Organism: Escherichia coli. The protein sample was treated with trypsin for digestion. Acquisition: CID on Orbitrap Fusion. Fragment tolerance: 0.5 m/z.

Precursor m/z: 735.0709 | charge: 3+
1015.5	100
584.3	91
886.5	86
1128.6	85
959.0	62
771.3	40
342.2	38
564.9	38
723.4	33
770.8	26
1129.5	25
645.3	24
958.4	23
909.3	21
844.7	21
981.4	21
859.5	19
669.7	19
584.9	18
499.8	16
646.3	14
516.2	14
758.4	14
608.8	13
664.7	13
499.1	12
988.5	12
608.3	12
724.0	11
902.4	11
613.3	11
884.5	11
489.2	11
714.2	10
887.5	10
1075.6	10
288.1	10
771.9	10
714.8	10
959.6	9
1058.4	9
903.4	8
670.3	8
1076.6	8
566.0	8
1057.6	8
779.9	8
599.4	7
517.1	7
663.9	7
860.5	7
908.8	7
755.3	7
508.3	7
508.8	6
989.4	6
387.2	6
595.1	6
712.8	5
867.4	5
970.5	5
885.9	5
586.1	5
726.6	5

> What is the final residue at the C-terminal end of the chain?
R, that is, arginine.

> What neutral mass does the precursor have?
2202.191 Da, found by subtracting 1.00728 from the m/z and multiplying the difference by 3.

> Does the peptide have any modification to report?
Yes, record a TMT 6/10/11-plex tag on the N-terminus.

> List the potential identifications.
1. (tmt)-IDDDLTLLSETLEEVLR, probability 99%

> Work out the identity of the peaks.
- 288.1: y2
- 387.2: y3
- 516.2: y4
- 645.3: y5
- 758.4: y6
- 859.5: y7
- 988.5: y8
- 1075.6: y9
- 595.1: y10++
- 902.4: b6
- 1015.5: b7
- 508.3: b7++
- 1128.6: b8
- 564.9: b8++
- 608.8: b9++
- 723.4: b11++
- 779.9: b12++
- 844.7: b13++
- 959.0: b15++
- 970.5: y8-H2O
- 670.3: b4-H2O
- 884.5: b6-H2O
- 599.4: b9-H2O++
- 663.9: b10-H2O++
- 860.5: y7 iso1
- 989.4: y8 iso1
- 1076.6: y9 iso1
- 1129.5: b8 iso1

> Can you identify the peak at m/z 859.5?
The peak at m/z 859.5 is the ion y7, which here means the last 7 residues (TLEEVLR), charge 1+.